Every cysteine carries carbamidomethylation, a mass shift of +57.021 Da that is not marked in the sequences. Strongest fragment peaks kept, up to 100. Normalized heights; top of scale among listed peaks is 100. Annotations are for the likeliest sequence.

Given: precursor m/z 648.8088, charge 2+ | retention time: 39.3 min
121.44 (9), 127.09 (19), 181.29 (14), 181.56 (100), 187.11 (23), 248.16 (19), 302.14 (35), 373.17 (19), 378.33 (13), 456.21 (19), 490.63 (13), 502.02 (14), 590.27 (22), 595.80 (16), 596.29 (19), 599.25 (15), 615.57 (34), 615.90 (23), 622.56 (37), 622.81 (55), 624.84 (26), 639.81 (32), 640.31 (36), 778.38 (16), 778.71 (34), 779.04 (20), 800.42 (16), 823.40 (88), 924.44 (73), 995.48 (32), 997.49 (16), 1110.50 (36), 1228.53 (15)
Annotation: 823.40 = y7 | 924.44 = y8 | 1110.50 = y10 | 640.31 = prec-H2O++ 13C | 302.14 = b3 | 995.48 = y9 | 639.81 = prec-H2O++ | 187.11 = b2 | 590.27 = y11-H2O++ | 248.16 = y2 | 373.17 = b4 | 456.21 = b5-H2O
Shortlist:
#1 VSDATGQM(+31.99)NLTK 35%
Observed mass: 1295.603 Da

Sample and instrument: The sample analysed here came from Mus musculus. Sample details: strain: immortalized bone-marrow-derived macrophages (iBMDM); material: cells; genotype: wild type; treatment: Pam3CSK4 priming then transfected Kdo2-lipid A (double stimulation); time: 6 h priming then 24 h transfection. Proteolysis: trypsin. MS instrument: LTQ Orbitrap Elite | fragmentation: HCD.